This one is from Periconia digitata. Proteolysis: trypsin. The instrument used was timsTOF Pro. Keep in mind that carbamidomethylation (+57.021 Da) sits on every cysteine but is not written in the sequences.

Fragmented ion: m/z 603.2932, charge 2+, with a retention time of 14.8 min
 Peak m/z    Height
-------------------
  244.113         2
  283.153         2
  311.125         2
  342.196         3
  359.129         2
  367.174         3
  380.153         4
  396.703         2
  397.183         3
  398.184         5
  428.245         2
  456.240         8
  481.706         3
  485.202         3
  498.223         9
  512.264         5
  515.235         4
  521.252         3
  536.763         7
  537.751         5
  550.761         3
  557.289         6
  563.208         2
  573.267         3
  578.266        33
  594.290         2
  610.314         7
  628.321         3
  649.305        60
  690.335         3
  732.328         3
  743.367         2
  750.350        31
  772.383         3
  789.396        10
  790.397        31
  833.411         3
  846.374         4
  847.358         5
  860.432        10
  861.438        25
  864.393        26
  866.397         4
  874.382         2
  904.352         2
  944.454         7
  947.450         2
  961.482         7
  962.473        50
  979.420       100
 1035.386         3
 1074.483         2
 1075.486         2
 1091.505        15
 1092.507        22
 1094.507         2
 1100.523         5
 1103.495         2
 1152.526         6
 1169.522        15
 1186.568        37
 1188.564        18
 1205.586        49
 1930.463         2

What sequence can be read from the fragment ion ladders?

Precursor at m/z 603.2932 and 2+, hence neutral mass 1204.572 Da.

y ions in order from the C-terminus, measured from water plus a proton (19.018):
y(n) 521.252: +502.234 = an unassigned stretch
y(n) 578.266: +57.014 = G
y(n) 649.305: +71.039 = A
y(n) 750.350: +101.045 = T
y(n) 864.393: +114.043 = N
y(n) 979.420: +115.027 = D
y(n) 1092.507: +113.087 = L/I
Difference between MH+ and the last y ion: 113.07 = L/I

We read the b series from the N-terminus, starting from a proton (1.007):
b(n) 342.196: +341.189 = an unassigned stretch
b(n) 456.240: +114.044 = N
b(n) 557.289: +101.049 = T
b(n) 628.321: +71.032 = A
b(n) 944.454: +316.133 = maybe C(+57.02) + R; order not shown
The last b ion falls 243.11 short of MH+ minus water, which corresponds to maybe D + K, or G + W, or R + S; order not shown

Between the cleavages of b 944.454 and y 521.252, by the precursor mass: 259.12 = maybe K + M; order not shown

So far the sequence reads LLDNTAG[gap 259.12][gap 243.11], with masses in place of the unread parts. L = Leu or Ile.

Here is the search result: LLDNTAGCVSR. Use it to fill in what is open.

259.12: C(cam)V, 259.099 by calculation
243.11: SR, 243.133 by calculation
Total: 1204.587 Da calculated, 1204.572 Da from the precursor.

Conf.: 0.99
Assigned peaks: 521.252 y4, 578.266 y5, 649.305 y6, 750.350 y7, 864.393 y8, 979.420 y9, 1092.507 y10, 342.196 b3, 456.240 b4, 557.289 b5, 628.321 b6, 944.454 b9, 732.328 y7-H2O, 367.174 y7-NH3++, 846.374 y8-H2O, 847.358 y8-NH3, 481.706 y9-NH3++, 1074.483 y10-H2O, 1075.486 y10-NH3, 537.751 y10-H2O++, 610.314 b6-H2O, 428.245 a4, 594.290 parent-H2O++, 1205.586 parent